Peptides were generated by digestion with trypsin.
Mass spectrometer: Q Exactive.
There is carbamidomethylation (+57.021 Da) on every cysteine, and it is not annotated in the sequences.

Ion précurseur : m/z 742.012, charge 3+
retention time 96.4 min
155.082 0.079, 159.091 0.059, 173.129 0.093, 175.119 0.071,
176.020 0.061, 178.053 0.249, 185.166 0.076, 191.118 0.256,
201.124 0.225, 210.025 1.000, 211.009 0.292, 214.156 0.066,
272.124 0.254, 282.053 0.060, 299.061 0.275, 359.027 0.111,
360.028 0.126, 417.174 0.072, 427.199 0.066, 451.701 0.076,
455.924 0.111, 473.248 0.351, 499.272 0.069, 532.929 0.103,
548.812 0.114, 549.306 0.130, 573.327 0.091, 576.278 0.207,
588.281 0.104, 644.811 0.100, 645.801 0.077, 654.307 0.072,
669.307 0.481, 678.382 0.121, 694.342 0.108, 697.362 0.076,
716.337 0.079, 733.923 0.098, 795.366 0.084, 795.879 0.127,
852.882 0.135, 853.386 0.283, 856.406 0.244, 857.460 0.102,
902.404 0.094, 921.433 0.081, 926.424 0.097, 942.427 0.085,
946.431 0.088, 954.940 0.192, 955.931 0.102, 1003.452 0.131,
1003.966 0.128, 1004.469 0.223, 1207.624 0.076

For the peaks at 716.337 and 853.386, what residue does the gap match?
The two peaks differ by 137.049; this matches histidine (H), residue mass 137.059.

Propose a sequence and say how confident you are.
AFPGFDSDVHGLQHQDGPSGR 99%

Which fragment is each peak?
y1 = 175.119 | a2 = 191.118 | int PGFD = 417.174 | y8++ = 427.199 | y5 = 473.248 | y11++ = 576.278 | y6 = 588.281 | y12++ = 644.811 | y19+++ = 669.307 | y13++ = 694.342 | y7 = 716.337 | y15++ = 795.366 | y16++ = 852.882 | y8 = 853.386 | y17++ = 926.424 | y18-NH3++ = 946.431 | y18++ = 954.940 | y19++ = 1003.452